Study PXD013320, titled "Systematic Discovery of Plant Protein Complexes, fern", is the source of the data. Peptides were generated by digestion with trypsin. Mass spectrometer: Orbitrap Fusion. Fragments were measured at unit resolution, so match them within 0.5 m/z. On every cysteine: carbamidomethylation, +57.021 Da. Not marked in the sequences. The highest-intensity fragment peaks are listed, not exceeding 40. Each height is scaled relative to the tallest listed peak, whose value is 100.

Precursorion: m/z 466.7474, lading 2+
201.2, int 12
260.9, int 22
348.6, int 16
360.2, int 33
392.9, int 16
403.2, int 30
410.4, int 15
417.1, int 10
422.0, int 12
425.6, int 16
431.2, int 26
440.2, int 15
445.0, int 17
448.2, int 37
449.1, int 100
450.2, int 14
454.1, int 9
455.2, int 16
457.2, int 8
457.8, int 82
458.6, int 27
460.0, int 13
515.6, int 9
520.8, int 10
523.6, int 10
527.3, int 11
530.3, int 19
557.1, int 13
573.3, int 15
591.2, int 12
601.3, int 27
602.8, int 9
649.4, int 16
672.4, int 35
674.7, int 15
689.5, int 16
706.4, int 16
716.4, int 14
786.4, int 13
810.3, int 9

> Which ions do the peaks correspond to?
y4+: 360.2
y5+ +A: 431.2
y6+ +V: 530.3
y7+ +A: 601.3
y8+ +A: 672.4
y9++ +M[+15.9949]: 410.4
b2+ +[+42.0106]-AM[+15.9949]: 260.9
b4+ +AA: 403.2
b6+ +VA: 573.3
b9+ +AAA: 786.4
precursor-H2O++: 457.8

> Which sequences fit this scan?
[+42.0106]-AM[+15.9949]AAVAAAAK
Confidence in the match: high, 99%
Alternatives: none

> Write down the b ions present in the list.
b2, b4, b6 and b9.

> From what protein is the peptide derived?
Uncharacterized protein (KP509_01G069000, A0A8T2VLQ6), residues 2 to 11.